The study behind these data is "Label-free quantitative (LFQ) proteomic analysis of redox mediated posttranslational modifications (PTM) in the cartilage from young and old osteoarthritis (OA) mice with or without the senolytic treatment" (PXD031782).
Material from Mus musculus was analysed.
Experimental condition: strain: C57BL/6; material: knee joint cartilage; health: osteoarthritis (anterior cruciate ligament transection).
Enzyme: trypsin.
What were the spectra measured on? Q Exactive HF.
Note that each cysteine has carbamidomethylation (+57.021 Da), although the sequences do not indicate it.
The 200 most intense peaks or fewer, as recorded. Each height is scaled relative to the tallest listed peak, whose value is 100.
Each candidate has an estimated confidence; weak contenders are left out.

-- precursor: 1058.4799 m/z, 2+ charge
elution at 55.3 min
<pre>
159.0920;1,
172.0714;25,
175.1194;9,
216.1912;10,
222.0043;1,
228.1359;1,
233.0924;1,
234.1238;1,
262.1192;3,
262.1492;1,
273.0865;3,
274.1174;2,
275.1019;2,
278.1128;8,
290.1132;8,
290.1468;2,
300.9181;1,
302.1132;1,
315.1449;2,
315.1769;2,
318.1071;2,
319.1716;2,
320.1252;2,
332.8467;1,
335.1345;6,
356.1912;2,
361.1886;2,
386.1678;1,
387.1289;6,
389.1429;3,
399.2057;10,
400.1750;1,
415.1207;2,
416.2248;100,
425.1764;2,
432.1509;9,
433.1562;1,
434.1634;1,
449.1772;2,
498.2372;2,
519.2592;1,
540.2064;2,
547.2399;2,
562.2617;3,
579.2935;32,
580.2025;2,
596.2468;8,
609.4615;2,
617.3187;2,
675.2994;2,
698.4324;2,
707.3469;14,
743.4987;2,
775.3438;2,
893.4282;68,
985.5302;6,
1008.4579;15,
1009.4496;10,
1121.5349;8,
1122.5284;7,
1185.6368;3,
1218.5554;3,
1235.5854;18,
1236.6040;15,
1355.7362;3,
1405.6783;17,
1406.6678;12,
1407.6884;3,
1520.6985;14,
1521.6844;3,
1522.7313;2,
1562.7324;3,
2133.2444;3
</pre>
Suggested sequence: (+43.01)-QYNFDGLNLDWQYPGSR (highly likely)
Modifications: carbamylation on the N-terminus; Theoretical neutral mass: 2114.9446 Da; Explained intensity: 75%; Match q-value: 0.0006; Order not shown by the fragments: G6-L7
Peak identities: 175.1194 = y1; 262.1492 = y2; 319.1716 = y3; 416.2248 = y4; 579.2935 = y5; 707.3469 = y6; 893.4282 = y7; 1008.4579 = y8; 1121.5349 = y9; 1235.5854 = y10; 1405.6783 = y12; 1520.6985 = y13; 172.0714 = b1; 335.1345 = b2; 449.1772 = b3; 596.2468 = b4; 399.2057 = y4-NH3; 562.2617 = y5-NH3; 1218.5554 = y10-NH3; 318.1071 = b2-NH3; 432.1509 = b3-NH3; 228.1359 = internal-LN; 234.1238 = internal-NF-CO; 262.1192 = internal-NF; 274.1174 = internal-DW-CO; 278.1128 = internal-YN; 302.1132 = internal-DW; 315.1449 = internal-WQ; 320.1252 = internal-FDG; 434.1634 = internal-NFDG; 540.2064 = internal-YNFD; 159.0920 = imm W; 433.1562 = b3-NH3 13C; 1122.5284 = y9 13C